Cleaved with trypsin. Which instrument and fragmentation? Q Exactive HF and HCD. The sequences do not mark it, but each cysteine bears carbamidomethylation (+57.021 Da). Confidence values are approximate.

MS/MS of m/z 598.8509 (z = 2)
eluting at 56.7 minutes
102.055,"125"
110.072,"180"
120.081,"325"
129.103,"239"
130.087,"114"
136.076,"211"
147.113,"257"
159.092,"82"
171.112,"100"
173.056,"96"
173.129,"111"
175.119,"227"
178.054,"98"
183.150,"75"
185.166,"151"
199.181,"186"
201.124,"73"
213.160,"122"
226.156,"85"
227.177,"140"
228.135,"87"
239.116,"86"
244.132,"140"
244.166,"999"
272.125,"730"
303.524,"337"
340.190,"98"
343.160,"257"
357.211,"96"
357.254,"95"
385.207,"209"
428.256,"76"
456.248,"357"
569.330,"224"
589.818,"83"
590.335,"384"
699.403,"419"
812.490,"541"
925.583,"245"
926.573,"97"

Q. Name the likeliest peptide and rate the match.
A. GDVLIDNIIPK, probability 99%

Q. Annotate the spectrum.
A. 129.103 y1-H2O; 130.087 y1-NH3; 147.113 y1; 173.056 b2; 185.166 internal-VL-CO; 199.181 internal-LI-CO; 213.160 internal-VL; 226.156 y2-H2O; 227.177 internal-LI; 228.135 internal-NI; 244.132 a3; 244.166 y2; 272.125 b3; 343.160 internal-IDN; 357.254 y3; 385.207 b4; 456.248 internal-LIDN; 590.335 prec-NH3^2; 699.403 y6; 812.490 y7; 925.583 y8

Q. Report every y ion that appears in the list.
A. y1, y2, y3, y6, y7 and y8.